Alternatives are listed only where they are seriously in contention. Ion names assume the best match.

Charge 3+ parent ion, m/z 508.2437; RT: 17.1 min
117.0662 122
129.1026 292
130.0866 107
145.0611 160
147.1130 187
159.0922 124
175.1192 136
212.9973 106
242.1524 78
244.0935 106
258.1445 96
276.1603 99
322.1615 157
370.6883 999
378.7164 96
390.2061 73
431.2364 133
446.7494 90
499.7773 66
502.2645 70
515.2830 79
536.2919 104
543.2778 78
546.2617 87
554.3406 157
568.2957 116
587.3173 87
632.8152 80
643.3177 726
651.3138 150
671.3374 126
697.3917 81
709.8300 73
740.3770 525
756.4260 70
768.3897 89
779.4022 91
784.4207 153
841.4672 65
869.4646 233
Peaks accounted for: 175.12 [y1]; 536.29 [y4]; 651.31 [y5]; 779.40 [y6]; 390.21 [y6 2+]; 446.75 [y7 2+]; 568.30 [y9 2+]; 632.82 [y10 2+]; 145.06 [b2]; 587.32 [y5-CH4SO]; 502.26 [y8-H2O 2+]; 709.83 [y12-NH3 2+]; 117.07 [a2]
Match: SGNENELKDM[Oxidation]ITR
How sure: 0.99
PTMs: oxidation on M10 | Monoisotopic mass: 1521.7093 Da | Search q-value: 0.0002 | Source protein: Alpha-amylase (amy2a, Q6P5J0) | Taxon: Danio rerio | Precursor neutral mass: 1521.709 Da | Order taken from the database: S1-G2, N5-E6, M10-T12

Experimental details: Species of origin: Danio rerio. Recorded for this sample: material: gastrointestinal tract. Proteolysis was carried out with trypsin. MS/MS on Q Exactive HF, fragmentation by HCD.